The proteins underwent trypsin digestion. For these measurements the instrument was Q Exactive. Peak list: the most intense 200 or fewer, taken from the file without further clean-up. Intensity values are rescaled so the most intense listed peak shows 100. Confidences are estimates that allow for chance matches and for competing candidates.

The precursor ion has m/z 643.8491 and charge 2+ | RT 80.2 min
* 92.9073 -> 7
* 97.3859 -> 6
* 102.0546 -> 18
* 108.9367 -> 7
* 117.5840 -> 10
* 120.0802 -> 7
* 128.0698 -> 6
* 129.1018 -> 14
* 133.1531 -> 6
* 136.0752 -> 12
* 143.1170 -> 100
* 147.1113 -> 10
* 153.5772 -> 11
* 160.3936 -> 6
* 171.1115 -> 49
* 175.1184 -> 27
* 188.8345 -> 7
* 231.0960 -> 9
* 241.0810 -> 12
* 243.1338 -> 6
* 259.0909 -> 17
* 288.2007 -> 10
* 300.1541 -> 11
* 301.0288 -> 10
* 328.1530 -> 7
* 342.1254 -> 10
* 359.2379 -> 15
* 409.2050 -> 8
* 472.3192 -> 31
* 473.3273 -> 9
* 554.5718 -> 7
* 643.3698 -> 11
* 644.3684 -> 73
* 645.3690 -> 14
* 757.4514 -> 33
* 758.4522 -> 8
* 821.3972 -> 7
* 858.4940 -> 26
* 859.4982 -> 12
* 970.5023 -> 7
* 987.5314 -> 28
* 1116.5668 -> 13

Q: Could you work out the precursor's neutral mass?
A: 1285.684 Da = 2 × (m/z − 1.00728).

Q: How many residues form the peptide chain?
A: 12 residues.

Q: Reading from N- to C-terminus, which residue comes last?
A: Arginine, R.

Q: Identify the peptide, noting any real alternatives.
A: GIEETLGDLALR [high]

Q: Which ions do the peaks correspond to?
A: 175.1184 (y1); 288.2007 (y2); 359.2379 (y3); 472.3192 (y4); 757.4514 (y7); 858.4940 (y8); 987.5314 (y9); 1116.5668 (y10); 171.1115 (b2); 300.1541 (b3); 970.5023 (y9-17); 143.1170 (a2); 231.0960 (internal-ET); 241.0810 (internal-EE-18); 243.1338 (internal-IE); 259.0909 (internal-EE); 102.0546 (immonium E); 473.3273 (y4 iso1); 758.4522 (y7 iso1); 859.4982 (y8 iso1)

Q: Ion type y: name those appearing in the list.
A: y1, y2, y3, y4, y7, y8, y9 and y10.

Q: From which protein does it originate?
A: Serine--tRNA ligase (serS, A0A0K2GAW0), residues 91 to 102.